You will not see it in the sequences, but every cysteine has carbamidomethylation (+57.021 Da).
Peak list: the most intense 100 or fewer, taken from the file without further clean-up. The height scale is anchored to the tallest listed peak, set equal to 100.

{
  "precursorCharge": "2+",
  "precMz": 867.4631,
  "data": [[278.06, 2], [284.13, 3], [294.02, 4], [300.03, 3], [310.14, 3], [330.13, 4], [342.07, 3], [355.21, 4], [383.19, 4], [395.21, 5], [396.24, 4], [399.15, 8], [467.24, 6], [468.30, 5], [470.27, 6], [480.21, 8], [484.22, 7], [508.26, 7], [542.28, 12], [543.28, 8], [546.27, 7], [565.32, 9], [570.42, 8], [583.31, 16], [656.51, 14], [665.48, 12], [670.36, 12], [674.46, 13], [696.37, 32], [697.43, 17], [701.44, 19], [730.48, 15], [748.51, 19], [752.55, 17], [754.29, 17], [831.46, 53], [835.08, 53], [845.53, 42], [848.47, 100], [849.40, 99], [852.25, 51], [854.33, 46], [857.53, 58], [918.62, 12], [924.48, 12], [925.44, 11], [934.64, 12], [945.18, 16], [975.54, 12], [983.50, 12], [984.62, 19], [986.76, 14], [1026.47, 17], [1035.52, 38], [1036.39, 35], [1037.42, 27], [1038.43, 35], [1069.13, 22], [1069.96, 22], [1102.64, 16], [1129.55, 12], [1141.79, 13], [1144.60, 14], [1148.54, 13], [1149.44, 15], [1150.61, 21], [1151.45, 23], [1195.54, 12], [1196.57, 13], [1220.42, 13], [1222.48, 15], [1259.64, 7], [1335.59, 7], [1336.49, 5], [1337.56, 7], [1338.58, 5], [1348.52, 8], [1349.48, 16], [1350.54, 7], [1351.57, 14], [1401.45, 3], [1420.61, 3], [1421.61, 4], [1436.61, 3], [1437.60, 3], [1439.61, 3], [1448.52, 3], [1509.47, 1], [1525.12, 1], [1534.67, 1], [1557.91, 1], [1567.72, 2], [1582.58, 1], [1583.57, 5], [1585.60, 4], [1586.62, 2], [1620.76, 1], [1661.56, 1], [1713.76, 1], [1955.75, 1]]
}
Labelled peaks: 399.15 is y3 | 546.27 is y4 | 674.46 is y5 | 1038.43 is y8 | 1151.45 is y9 | 1222.48 is y10 | 1351.57 is y11 | 1620.76 is y14 | 284.13 is b3 | 383.19 is b4 | 583.31 is b6 | 696.37 is b7 | 1335.59 is b12 | 1436.61 is b13 | 1583.57 is b14 | 565.32 is b6-H2O | 355.21 is a4 | 484.22 is a5 | 697.43 is b7 isotope | 1336.49 is b12 isotope | 1437.60 is b13 isotope
Likeliest peptide: IGLVEALCGFQFTFK(+4.03) [80%] or another sequence or form [20%]

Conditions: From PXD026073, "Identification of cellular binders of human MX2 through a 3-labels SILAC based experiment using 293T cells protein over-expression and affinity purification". Sampled organism(s): Homo sapiens. Sample details: strain: 293T; material: cell lysate; extract: streptavidin affinity purification. Cleaved with trypsin. MS/MS acquired on LTQ Orbitrap Velos. Fragment masses are of low resolution, good to about 0.5 m/z.